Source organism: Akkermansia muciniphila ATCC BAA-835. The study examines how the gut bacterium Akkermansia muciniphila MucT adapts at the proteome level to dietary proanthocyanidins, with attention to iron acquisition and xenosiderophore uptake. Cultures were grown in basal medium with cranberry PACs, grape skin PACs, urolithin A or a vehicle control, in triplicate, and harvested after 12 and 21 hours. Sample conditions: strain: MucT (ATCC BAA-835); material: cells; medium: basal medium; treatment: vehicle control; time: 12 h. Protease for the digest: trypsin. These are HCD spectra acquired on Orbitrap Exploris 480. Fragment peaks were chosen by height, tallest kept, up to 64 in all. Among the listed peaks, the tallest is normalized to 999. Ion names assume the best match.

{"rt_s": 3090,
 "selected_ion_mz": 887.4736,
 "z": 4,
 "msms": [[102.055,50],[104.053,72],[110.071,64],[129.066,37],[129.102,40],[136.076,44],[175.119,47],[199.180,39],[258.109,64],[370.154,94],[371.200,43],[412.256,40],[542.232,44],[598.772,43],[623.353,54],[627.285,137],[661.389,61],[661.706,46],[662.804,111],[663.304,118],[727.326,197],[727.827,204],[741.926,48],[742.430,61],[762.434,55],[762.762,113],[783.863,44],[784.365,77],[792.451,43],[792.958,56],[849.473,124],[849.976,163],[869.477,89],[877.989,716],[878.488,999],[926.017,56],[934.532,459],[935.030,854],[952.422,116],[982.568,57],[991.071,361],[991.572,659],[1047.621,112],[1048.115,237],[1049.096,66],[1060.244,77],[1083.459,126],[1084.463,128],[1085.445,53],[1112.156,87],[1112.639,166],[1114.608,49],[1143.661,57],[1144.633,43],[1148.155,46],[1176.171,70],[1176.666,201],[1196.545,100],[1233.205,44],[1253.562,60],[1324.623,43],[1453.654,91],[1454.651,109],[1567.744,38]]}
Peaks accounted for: [(175.119, "y1"), (741.926, "y13++"), (792.451, "y14++"), (849.473, "y15++"), (877.989, "y16++"), (934.532, "y17++"), (623.353, "y17+++"), (991.071, "y18++"), (1047.621, "y19++"), (1112.156, "y20++"), (1176.171, "y22++"), (370.154, "b3"), (952.422, "b8"), (1083.459, "b9"), (542.232, "b9++"), (1196.545, "b10"), (598.772, "b10++"), (1253.562, "b11"), (627.285, "b11++"), (1324.623, "b12"), (662.804, "b12++"), (1453.654, "b13"), (727.326, "b13++"), (783.863, "b14++"), (869.477, "y16-NH3++"), (926.017, "y17-NH3++"), (982.568, "y18-NH3++"), (129.066, "int(GA)"), (258.109, "int(GAE)"), (102.055, "immonium E"), (104.053, "immonium M"), (110.071, "immonium H"), (136.076, "immonium Y"), (663.304, "b12++ isotope"), (727.827, "b13++ isotope"), (742.430, "y13++ isotope"), (784.365, "b14++ isotope"), (792.958, "y14++ isotope"), (849.976, "y15++ isotope"), (878.488, "y16++ isotope"), (935.030, "y17++ isotope"), (991.572, "y18++ isotope"), (1048.115, "y19++ isotope"), (1084.463, "b9 isotope"), (1454.651, "b13 isotope")]
Sequence: TMHPQDLEMLGAEIILGNTYHLSLRPGSALIR, 90%
Molecular formula: C156H256N44O46S2 | Monoisotopic mass: 3545.8487 Da | Mass error: +4.7 ppm | Share of listed intensity explained: 85% | Cleavages seen: 14 of 31 | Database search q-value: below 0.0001 | Protein: Queuine tRNA-ribosyltransferase (tgt, B2UMR2) | Protein's organism: Akkermansia muciniphila | Observed mass: 3545.865 Da | Residues the ladder does not order: T1-H3, P4-E8, Y20-I31